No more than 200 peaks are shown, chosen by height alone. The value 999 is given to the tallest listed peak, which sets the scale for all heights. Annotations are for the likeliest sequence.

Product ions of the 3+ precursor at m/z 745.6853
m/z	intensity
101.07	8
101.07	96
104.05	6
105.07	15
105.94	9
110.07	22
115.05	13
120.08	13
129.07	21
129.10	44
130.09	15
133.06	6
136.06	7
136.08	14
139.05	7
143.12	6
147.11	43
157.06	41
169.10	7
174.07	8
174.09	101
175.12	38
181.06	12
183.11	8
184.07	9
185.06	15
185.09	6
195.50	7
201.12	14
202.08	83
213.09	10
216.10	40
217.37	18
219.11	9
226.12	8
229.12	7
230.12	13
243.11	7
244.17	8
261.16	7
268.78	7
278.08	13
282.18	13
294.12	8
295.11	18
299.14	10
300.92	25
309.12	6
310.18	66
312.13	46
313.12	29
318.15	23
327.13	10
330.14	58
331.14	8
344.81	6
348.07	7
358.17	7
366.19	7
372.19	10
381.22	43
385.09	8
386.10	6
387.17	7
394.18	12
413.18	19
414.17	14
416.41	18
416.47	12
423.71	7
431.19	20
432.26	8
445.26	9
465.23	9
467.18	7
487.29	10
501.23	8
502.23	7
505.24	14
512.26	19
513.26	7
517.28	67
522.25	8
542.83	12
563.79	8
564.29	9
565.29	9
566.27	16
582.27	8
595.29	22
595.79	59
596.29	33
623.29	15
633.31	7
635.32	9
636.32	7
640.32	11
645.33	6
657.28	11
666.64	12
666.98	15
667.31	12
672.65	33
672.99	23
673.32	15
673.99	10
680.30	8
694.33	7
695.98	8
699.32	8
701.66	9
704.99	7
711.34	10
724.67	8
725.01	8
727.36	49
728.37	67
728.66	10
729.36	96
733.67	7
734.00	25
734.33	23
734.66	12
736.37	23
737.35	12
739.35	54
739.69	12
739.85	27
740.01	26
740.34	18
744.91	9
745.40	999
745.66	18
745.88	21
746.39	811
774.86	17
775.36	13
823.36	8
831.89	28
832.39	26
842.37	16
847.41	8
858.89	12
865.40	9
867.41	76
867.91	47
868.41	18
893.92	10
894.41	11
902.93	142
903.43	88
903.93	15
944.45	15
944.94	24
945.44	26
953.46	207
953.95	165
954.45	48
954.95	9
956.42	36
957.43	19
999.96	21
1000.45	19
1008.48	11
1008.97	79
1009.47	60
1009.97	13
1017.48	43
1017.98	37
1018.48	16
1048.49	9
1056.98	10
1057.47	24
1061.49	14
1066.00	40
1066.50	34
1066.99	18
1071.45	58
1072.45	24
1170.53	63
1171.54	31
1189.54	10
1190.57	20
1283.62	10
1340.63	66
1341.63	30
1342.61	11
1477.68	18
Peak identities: y1 +K 147.11; y2 +Y 310.18; y3 +A 381.22; y4 +M 512.26; y5 +Q 640.32; y6 +S 727.36; y7 +D 842.37; y8 +N 956.42; y9 +D 1071.45; y10 +V 1170.53; y11 +I 1283.62; y12 +G 1340.63; y13 +H 1477.68; y13 2+ 739.35; y14 2+ +A 774.86; y15 2+ +N 831.89; y16 2+ +A 867.41; y17 2+ +A 902.93; y18 2+ +T 953.46; y19 2+ +Q 1017.48; b2 +NS 202.08; b3 +Q 330.14; b4 +T 431.19; b5 +A 502.23; y1-H2O 129.10; y1-NH3 130.09; y5-NH3 623.29; y11-H2O 2+ 633.31; y16-NH3 2+ 858.89; y17-H2O 2+ 893.92; y17-NH3 2+ 894.41; y18-H2O 2+ 944.45; y18-NH3 2+ 944.94; y19-H2O 2+ 1008.48; y19-NH3 2+ 1008.97; b2-H2O 184.07; b2-NH3 185.06; b3-H2O 312.13; b3-NH3 313.12; b4-H2O 413.18; b4-NH3 414.17; b11-NH3 1048.49; a2 174.09; p-NH3 3+ 740.01; SQ internal 216.10; QT internal 230.12; QMA internal 331.14; TAAN internal 358.17; QTAA internal 372.19; imm Q 101.07; imm M 104.05; imm H 110.07; imm Y 136.08; y4 13C 513.26; y13 2+ 13C 739.85; p-NH3 3+ 13C 740.34; y14 2+ 13C 775.36; y15 2+ 13C 832.39; y16 2+ 13C 867.91; y16 2+ 13C2 868.41; y17 2+ 13C 903.43; y17 2+ 13C2 903.93; y18-NH3 2+ 13C 945.44; y18 2+ 13C 953.95; y8 13C 957.43; y19-NH3 2+ 13C 1009.47; y19-NH3 2+ 13C2 1009.97; y19 2+ 13C 1017.98; y19 2+ 13C2 1018.48; y10 13C 1171.54; y12 13C 1341.63
Top hit: NSQTAANAHGIVDNDSQMAYK
Confidence in the match: 99%
PTMs: none | Molecular formula: C91H143N29O35S | Calculated monoisotopic mass: 2234.0022 Da | Precursor error: +14.2 ppm | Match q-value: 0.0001 | Observed mass: 2234.034 Da

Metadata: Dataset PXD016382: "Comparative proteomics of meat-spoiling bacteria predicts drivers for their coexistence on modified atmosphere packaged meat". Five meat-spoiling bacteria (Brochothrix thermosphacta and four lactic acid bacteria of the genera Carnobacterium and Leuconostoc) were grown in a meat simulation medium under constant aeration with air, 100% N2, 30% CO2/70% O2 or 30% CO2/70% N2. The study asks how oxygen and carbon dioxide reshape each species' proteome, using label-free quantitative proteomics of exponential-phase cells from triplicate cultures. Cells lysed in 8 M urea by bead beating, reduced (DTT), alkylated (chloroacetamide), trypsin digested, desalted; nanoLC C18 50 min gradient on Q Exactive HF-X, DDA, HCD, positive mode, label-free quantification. Recorded for this sample: material: bacterial cells; medium: meat simulation medium; time: exponential growth phase. Proteins were proteolysed with trypsin. Run on Q Exactive HF-X, fragmented with HCD.